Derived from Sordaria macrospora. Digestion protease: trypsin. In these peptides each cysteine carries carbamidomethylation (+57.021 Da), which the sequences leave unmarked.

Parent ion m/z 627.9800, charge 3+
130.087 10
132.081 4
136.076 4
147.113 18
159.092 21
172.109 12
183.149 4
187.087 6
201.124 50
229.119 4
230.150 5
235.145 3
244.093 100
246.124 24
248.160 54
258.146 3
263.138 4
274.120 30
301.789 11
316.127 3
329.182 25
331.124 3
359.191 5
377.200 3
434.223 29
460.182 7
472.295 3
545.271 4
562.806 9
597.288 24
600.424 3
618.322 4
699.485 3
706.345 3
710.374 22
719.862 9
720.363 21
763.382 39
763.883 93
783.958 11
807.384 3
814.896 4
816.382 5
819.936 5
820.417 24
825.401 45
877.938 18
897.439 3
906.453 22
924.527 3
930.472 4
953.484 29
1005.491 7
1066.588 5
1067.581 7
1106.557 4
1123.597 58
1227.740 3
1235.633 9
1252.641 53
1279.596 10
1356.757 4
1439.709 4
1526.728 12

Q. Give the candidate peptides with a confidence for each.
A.
1. AGDISWEGLKDLYGETK [0.99]

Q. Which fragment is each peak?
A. y1 at 147.113, y2 at 248.160, y3 at 377.200, y4 at 434.223, y5 at 597.288, y6 at 710.374, y7 at 825.401, y8 at 953.484, y9 at 1066.588, y10 at 1123.597, y11 at 1252.641, y12(2+) at 719.862, y13(2+) at 763.382, y14(2+) at 819.936, b3 at 244.093, y1-NH3 at 130.087, y2-H2O at 230.150, y3-H2O at 359.191, y7-H2O at 807.384, y10-NH3 at 1106.557, y11-NH3 at 1235.633, y11-NH3(2+) at 618.322, y16-NH3(2+) at 897.439, int(IS) at 201.124, int(DI) at 229.119, int(SW-CO) at 246.124, int(SW) at 274.120, int(WE) at 316.127, int(SWEG) at 460.182, imm. Y at 136.076, imm. W at 159.092

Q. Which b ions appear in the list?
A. b3.

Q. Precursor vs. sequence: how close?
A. Calculation gives m/z 627.9791, hence an error of +1.4 ppm.